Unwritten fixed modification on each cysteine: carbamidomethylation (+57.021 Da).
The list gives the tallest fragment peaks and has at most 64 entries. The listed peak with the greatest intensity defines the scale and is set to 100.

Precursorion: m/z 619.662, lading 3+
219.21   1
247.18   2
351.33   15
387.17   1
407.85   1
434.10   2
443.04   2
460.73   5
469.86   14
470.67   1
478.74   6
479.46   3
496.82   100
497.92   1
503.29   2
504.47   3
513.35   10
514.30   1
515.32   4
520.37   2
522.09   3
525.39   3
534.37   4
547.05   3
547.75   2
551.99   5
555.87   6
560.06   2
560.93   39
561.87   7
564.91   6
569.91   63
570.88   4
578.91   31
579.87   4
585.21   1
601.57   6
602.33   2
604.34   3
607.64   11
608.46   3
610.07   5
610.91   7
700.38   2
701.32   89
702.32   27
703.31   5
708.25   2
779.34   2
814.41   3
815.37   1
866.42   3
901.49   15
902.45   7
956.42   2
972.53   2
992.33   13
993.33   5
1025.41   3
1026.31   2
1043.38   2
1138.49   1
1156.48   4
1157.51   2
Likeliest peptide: TVHTGSSNTASIPTAAITK
Confidence in the match: good
PTMs: none | Formula: C78H133N23O29 | Calculated mass: 1855.9640 Da | Precursor neutral mass: 1855.964 Da | Stretches of unproven order: T1-T9, T14-K19
Assignments:
| m/z | ion |
|---|---|
| 604.34 | y6 |
| 701.32 | y7 |
| 351.33 | y7++ |
| 814.41 | y8 |
| 901.49 | y9 |
| 972.53 | y10 |
| 956.42 | b10 |
| 478.74 | b10++ |
| 1043.38 | b11 |
| 1156.48 | b12 |
| 578.91 | b12++ |
| 469.86 | b10-H2O++ |
| 513.35 | b11-H2O++ |
| 569.91 | b12-H2O++ |
| 702.32 | y7 isotope |
| 815.37 | y8 isotope |
| 902.45 | y9 isotope |
| 1157.51 | b12 isotope |

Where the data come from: The sample material stems from Ceratopteris richardii. Sample conditions: run type: fraction series; material: frond extract; extract: native extract, size exclusion chromatography. Digestion enzyme: trypsin. MS/MS acquired on Orbitrap Fusion. Fragment tolerance: 0.5 m/z.